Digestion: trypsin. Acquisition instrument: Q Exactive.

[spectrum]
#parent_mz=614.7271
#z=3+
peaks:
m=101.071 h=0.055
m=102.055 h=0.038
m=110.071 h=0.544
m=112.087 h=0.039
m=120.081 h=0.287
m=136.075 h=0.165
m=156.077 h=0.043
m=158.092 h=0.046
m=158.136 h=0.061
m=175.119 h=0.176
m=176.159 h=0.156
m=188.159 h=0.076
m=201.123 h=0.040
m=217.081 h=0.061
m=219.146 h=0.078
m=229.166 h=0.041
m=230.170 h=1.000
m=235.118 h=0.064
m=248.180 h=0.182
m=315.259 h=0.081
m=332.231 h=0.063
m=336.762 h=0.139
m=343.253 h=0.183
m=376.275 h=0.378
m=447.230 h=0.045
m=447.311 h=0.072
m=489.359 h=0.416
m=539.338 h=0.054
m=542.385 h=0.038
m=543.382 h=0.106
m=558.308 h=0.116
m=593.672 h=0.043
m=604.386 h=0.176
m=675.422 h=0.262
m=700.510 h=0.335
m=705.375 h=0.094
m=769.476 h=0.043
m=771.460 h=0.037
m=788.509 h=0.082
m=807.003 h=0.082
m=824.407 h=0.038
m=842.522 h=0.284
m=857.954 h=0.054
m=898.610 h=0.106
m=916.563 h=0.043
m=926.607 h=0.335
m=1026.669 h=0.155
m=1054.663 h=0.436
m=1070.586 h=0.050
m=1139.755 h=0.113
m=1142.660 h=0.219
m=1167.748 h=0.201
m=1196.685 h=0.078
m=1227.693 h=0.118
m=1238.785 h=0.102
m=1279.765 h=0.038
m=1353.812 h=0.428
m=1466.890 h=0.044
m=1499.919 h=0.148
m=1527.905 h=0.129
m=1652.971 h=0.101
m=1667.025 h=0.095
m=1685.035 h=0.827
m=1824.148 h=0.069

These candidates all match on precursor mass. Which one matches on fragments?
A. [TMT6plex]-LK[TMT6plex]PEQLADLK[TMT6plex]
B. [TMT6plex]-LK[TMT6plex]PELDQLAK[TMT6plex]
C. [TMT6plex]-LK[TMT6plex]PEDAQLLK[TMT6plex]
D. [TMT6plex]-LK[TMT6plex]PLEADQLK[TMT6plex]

A; [TMT6plex]-LK[TMT6plex]PEQLADLK[TMT6plex]. How many b and y ions match? 16 for A, 9 for B, 10 for C and 8 for D.

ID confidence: 0.99
Peak annotations:
101.071	immonium Q
102.055	immonium E
230.170	whole tag
315.259	a1
343.253	b1
376.275	y1
489.359	y2
604.386	y3
675.422	y4
700.510	b2
788.509	y5
898.610	a4
916.563	y6
926.607	b4
1026.669	a5
1054.663	b5
1139.755	a6
1142.660	y8
1167.748	b6
1238.785	b7
1353.812	b8
1466.890	b9
1499.919	y9